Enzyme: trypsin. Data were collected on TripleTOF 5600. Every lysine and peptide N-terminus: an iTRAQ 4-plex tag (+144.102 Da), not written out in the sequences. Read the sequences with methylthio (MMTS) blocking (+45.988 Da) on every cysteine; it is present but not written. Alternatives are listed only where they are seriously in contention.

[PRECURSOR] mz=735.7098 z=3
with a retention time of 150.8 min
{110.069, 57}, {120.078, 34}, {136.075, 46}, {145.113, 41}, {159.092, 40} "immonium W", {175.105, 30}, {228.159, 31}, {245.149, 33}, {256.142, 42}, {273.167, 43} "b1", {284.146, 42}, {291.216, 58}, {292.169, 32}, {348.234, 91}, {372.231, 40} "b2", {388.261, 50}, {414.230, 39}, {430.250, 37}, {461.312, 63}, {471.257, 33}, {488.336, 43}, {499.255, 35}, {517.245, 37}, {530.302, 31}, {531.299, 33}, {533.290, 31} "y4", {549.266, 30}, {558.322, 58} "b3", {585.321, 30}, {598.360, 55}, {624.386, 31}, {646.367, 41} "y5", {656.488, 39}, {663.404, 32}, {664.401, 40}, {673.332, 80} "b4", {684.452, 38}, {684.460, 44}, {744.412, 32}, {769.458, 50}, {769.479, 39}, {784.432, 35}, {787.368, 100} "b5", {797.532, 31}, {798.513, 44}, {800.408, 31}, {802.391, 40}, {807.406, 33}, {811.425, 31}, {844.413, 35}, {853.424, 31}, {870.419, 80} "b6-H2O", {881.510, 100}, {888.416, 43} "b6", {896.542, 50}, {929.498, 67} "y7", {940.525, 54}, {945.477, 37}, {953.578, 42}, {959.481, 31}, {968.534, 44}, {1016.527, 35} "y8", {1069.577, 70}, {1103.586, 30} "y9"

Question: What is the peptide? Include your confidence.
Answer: QVWDNTDVSSPWLNLMR (high, 90%)

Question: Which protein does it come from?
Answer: Transcriptional initiation protein Tat (DN052_12980, A0A2W1K196), residues 101 to 117.